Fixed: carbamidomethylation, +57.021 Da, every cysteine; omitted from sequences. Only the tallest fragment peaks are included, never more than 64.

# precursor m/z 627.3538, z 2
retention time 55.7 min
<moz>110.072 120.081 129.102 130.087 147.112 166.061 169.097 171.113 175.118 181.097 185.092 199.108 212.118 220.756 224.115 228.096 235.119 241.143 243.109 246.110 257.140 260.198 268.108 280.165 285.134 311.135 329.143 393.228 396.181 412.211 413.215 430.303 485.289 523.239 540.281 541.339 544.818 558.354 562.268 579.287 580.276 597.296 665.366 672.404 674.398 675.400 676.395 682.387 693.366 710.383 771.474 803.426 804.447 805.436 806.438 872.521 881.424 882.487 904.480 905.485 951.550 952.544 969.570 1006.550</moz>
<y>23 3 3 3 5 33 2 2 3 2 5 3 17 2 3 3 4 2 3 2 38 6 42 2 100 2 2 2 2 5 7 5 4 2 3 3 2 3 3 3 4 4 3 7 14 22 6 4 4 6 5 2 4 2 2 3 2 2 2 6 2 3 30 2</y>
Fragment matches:
147.112 → y(1)
260.198 → y(2)
430.303 → y(4)
558.354 → y(5)
672.404 → y(6)
771.474 → y(7)
872.521 → y(8)
969.570 → y(9)
485.289 → y(9)^2+
285.134 → b(2)
881.424 → b(8)
129.102 → y(1)-H2O
130.087 → y(1)-NH3
541.339 → y(5)-NH3
951.550 → y(9)-H2O
952.544 → y(9)-NH3
544.818 → y(10)-H2O^2+
257.140 → a(2)
171.113 → GI internal
181.097 → PT-H2O internal
199.108 → PT internal
235.119 → HP internal
243.109 → NQ internal
413.215 → NQGI internal
597.296 → PTVNQG internal
110.072 → imm(H)
120.081 → imm(F)
Best candidate: FHPTVNQGILK
ID confidence: 99%
Other contenders: none in contention
Elemental formula: C58H92N16O15; Explained intensity: 55%; Protein's organism: Streptococcus pneumoniae

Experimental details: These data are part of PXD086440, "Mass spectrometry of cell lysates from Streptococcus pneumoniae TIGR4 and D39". Species in the dataset: Streptococcus pneumoniae TIGR4 and Streptococcus pneumoniae D39. Sample details: strain: D39; genotype: wild type; material: cell lysate; extract: size-exclusion fractions 4-5, >10 kDa, SDS-PAGE band. The digest was prepared with trypsin. Mass spectrometer: Q Exactive HF.